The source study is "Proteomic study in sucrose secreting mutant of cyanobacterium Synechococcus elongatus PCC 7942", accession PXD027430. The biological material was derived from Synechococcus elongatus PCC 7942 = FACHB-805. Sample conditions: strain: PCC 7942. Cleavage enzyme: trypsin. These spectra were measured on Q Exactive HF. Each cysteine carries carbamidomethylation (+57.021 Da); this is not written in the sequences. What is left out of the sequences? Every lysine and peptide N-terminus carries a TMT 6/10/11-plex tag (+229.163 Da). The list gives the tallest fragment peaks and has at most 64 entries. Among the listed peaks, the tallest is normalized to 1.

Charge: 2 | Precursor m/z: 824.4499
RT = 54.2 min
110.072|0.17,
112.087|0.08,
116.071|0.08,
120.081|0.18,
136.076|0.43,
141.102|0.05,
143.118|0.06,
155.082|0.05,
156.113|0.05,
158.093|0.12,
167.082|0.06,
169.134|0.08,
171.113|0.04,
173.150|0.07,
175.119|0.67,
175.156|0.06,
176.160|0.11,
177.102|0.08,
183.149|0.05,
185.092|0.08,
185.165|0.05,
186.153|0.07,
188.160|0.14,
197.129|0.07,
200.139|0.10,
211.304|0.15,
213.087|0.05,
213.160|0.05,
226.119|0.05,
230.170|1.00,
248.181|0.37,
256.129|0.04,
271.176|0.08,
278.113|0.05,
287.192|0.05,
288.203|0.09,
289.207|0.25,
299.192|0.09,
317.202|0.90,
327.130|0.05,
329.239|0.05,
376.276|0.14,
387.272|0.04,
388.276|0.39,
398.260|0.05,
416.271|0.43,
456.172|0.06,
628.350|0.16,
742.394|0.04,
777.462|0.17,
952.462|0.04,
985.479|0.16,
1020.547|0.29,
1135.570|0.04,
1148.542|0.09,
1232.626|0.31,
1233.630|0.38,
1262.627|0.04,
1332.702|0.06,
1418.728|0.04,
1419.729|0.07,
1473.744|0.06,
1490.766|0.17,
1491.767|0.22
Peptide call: SVPDNEGGYLVIR - high
Elemental formula: C70[13C]4H119N18[15N]O23
Calculated mass: 1646.8831 Da
Precursor error: +1.3 ppm
Matched intensity: 69%
Bond coverage: 11 of 12
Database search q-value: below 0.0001
Protein: Acetyl-coenzyme A synthetase (acsA, Q31NI7)
Organism: Synechococcus elongatus
Fragment annotation: imm. R-NH3 at 112.087 | imm. Y at 136.076 | y(1)-NH3 at 158.093 | int. VP-CO at 169.134 | y(1) at 175.119 | int. PD-CO at 185.092 | int. LV-CO at 185.165 | int. VP at 197.129 | int. PD at 213.087 | int. LV at 213.160 | whole tag at 230.170 | y(2)-NH3 at 271.176 | int. GGY at 278.113 | y(2) at 288.203 | a(1) at 289.207 | b(1) at 317.202 | int. PDN at 327.130 | y(3) at 387.272 | a(2) at 388.276 | b(2)-H2O at 398.260 | b(2) at 416.271 | int. PDNE at 456.172 | b(4) at 628.350 | b(5) at 742.394 | y(7) at 777.462 | b(8) at 985.479 | y(9) at 1020.547 | y(10) at 1135.570 | b(9) at 1148.542 | y(11) at 1232.626 | y(11) isotope at 1233.630